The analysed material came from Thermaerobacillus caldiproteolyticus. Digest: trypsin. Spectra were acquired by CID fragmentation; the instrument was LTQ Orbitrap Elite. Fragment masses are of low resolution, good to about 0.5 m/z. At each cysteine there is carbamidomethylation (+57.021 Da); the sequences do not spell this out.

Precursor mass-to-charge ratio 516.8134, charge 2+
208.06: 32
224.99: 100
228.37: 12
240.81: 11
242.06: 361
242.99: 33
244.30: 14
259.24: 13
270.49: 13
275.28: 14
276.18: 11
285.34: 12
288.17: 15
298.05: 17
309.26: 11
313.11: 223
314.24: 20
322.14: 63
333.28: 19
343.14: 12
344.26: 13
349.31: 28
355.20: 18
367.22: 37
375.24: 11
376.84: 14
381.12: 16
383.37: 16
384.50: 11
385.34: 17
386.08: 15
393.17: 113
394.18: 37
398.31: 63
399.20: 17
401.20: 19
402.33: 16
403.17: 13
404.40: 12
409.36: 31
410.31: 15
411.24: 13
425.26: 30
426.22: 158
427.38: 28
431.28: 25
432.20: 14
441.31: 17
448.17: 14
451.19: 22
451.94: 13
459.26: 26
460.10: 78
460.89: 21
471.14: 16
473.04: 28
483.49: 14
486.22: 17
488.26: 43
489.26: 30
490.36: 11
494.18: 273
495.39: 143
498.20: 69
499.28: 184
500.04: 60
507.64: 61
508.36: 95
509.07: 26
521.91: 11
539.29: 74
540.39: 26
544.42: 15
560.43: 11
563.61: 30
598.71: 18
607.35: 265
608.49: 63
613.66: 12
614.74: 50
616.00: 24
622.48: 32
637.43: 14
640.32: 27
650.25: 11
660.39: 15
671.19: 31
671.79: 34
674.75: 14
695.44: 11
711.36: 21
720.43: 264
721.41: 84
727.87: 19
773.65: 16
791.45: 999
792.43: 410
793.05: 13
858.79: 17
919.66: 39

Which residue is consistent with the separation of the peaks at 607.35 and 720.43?
The match is leucine or isoleucine (L/I): gap 113.08, residue mass 113.08.

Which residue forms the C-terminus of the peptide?
Arginine (R).

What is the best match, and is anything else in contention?
  IQALLTAFR (prob. 99%)

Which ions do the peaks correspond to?
b2-17: 224.99
b2: 242.06
b3: 313.11
y2: 322.14
y3: 393.17
y3 isotope: 394.18
b4: 426.22
b4 isotope: 427.38
y4: 494.18
b5: 539.29
b5 isotope: 540.39
y5: 607.35
y5 isotope: 608.49
b6: 640.32
b7: 711.36
y6: 720.43
y6 isotope: 721.41
y7: 791.45
y7 isotope: 792.43

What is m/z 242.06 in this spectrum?
The peak at m/z 242.06 belongs to b2, i.e. the first 2 residues (IQ), charge 1+.

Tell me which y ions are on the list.
y2, y3, y4, y5, y6 and y7.

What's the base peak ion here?
For m/z 791.45, the assignment is y7: the last 7 residues (ALLTAFR), charge 1+.